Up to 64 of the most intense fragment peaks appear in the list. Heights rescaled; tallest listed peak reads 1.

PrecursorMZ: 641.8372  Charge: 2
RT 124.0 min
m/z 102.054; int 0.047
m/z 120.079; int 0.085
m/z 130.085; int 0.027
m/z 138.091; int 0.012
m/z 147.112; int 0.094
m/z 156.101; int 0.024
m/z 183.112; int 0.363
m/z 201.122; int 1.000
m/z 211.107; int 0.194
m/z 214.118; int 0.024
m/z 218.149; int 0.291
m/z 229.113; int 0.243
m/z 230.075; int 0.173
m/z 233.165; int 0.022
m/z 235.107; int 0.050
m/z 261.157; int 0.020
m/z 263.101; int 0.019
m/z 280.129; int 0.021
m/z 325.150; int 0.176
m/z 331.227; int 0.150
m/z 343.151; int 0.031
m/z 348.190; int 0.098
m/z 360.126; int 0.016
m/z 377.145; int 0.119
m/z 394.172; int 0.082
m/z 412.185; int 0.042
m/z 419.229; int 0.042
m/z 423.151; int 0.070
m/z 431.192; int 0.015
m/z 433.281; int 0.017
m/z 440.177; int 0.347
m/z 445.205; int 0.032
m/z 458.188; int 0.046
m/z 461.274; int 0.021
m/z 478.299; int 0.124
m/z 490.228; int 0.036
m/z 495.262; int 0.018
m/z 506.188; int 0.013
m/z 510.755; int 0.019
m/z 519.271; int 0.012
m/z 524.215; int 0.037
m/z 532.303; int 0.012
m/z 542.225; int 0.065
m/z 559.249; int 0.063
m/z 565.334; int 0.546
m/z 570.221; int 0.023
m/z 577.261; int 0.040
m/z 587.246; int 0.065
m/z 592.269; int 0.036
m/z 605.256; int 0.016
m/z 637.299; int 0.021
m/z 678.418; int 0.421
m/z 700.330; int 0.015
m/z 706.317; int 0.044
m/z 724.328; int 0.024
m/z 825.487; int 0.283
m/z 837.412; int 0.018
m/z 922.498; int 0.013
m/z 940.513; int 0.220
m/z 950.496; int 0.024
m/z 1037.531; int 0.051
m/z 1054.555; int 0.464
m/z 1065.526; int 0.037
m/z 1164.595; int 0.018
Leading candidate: EVNDFISFIAK
Conf.: near certain
Alternative assignments: none
Chemical formula: C60H91N13O18; Error: -0.5 ppm; Protein match: protein disulfide-isomerase (HPBE_LOCUS18372, A0A183G8Y5); Position in protein: 402-412; Protein's organism: Heligmosomoides polygyrus; Measured neutral mass: 1281.660 Da
Labelled peaks: {"102.054": "a1", "120.079": "Imm-F", "130.085": "y1-NH3", "147.112": "y1", "201.122": "a2", "211.107": "b2-H2O", "214.118": "int. VN", "218.149": "y2", "230.075": "int. ND", "233.165": "int. FI-CO", "235.107": "int. SF", "261.157": "int. FI", "263.101": "int. DF", "325.150": "b3-H2O", "348.190": "int. FIS", "377.145": "int. NDF", "419.229": "int. SFIA", "440.177": "b4-H2O", "458.188": "b4", "461.274": "y4-NH3", "478.299": "y4", "490.228": "int. NDFI", "495.262": "int. FISF", "519.271": "y9-NH3 2+", "565.334": "y5", "577.261": "a5", "587.246": "b5-H2O", "605.256": "b5", "678.418": "y6", "700.330": "b6-H2O", "825.487": "y7", "922.498": "y8-H2O", "940.513": "y8", "1037.531": "y9-NH3", "1054.555": "y9", "1065.526": "b9"}

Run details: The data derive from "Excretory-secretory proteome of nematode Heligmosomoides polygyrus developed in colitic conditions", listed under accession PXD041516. The sample material stems from Heligmosomoides polygyrus bakeri. L4 larvae collected 6 days post infection, cultured in vitro by sex; excretory-secretory proteins trypsin digested; LC-MS/MS on LTQ Orbitrap Elite (HCD); Mascot search against NCBInr Nematoda. Enzyme: trypsin. Run on LTQ Orbitrap Elite.